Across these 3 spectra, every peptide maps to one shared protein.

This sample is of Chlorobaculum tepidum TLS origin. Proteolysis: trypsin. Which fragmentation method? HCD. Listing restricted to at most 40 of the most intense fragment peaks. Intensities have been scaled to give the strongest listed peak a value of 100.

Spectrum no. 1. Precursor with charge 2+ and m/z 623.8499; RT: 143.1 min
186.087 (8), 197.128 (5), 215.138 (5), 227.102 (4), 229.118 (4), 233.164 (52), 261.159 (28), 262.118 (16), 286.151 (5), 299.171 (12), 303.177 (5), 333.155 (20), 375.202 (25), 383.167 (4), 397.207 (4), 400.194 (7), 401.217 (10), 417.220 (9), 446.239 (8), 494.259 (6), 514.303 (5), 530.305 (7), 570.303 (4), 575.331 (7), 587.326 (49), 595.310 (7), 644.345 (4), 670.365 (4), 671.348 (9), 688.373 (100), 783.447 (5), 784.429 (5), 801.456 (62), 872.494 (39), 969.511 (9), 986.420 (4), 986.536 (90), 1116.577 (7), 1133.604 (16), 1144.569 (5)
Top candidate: IFNALTGLNQR
Probability correct: 99%
Assigned peaks: 688.373 -> y6 | 986.536 -> y9 | 801.456 -> y7 | 233.164 -> a2 | 587.326 -> y5 | 872.494 -> y8 | 261.159 -> b2 | 375.202 -> b3 | 333.155 -> internal FNA | 1133.604 -> y10 | 262.118 -> internal FN | 299.171 -> internal NAL | 417.220 -> y3 | 969.511 -> y9-NH3 | 671.348 -> y6-NH3 | 446.239 -> b4 | 186.087 -> internal NA | 1116.577 -> y10-NH3 | 400.194 -> y3-NH3 | 530.305 -> y4 | 784.429 -> y7-NH3 | 197.128 -> internal LT-H2O | 783.447 -> y7-H2O | 303.177 -> y2 | 215.138 -> internal LT | 286.151 -> y2-NH3 | 670.365 -> y6-H2O | 570.303 -> y5-NH3

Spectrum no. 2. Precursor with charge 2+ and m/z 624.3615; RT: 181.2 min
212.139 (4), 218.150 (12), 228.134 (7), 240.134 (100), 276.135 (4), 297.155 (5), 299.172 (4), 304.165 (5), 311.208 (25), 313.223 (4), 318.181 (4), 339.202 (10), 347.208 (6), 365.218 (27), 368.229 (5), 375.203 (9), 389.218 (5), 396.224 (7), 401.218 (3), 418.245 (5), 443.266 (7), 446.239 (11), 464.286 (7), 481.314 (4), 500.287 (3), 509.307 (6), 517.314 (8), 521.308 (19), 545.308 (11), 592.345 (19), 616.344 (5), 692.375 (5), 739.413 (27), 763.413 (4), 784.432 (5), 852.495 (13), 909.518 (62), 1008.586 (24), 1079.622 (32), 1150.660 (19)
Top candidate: PAAVGLFAGVFAK
Probability correct: 99%
Assigned peaks: 240.134 -> b3 | 909.518 -> y9 | 1079.622 -> y11 | 739.413 -> y7 | 365.218 -> y3 | 311.208 -> a4 | 1008.586 -> y10 | 1150.660 -> y12 | 521.308 -> y5 | 592.345 -> y6 | 852.495 -> y8 | 218.150 -> y2 | 339.202 -> b4 | 375.203 -> internal FAGV | 228.134 -> internal AVG | 464.286 -> y4 | 396.224 -> b5 | 347.208 -> y3-H2O | 509.307 -> b6 | 304.165 -> internal GVF | 389.218 -> internal GLFA | 368.229 -> a5 | 784.432 -> b9 | 299.172 -> internal AAVG | 318.181 -> internal GLF | 481.314 -> a6 | 212.139 -> a3 | 276.135 -> internal FAG

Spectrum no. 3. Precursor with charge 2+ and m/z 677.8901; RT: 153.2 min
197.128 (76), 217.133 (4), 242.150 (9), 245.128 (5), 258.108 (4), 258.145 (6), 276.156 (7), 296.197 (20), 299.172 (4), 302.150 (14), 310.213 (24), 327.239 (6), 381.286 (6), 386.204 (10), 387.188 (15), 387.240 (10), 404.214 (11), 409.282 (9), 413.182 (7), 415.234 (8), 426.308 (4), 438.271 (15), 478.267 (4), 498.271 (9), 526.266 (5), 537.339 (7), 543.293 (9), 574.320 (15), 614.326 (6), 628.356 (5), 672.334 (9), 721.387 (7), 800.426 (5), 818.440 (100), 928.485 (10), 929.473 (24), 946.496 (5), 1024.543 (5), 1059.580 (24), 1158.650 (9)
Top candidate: VPVLQPFGIQEK
Probability correct: 99%
Assigned peaks: 818.440 -> y7 | 197.128 -> b2 | 310.213 -> internal PVL | 929.473 -> y8-NH3 | 1059.580 -> y9 | 296.197 -> b3 | 438.271 -> internal PVLQ | 387.188 -> y3-NH3 | 574.320 -> y5 | 302.150 -> internal PFG | 404.214 -> y3 | 928.485 -> y8-H2O | 386.204 -> y3-H2O | 409.282 -> b4 | 1158.650 -> y10 | 543.293 -> internal PFGIQ | 242.150 -> internal LQ | 672.334 -> internal PFGIQE | 415.234 -> internal PFGI | 276.156 -> y2 | 721.387 -> y6 | 537.339 -> b5 | 381.286 -> a4 | 258.145 -> y2-H2O | 628.356 -> y11^2+ | 946.496 -> y8 | 245.128 -> internal PF | 800.426 -> y7-H2O | 217.133 -> internal PF-CO | 299.172 -> internal GIQ | 258.108 -> internal QE

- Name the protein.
  Ferrous iron transport protein B (feoB-1, Q8KBP3).

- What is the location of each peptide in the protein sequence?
  IFNALTGLNQR (36-46), VPVLQPFGIQEK (577-588), PAAVGLFAGVFAK (591-603).

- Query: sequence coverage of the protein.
  36 of 791 residues, which is 5%.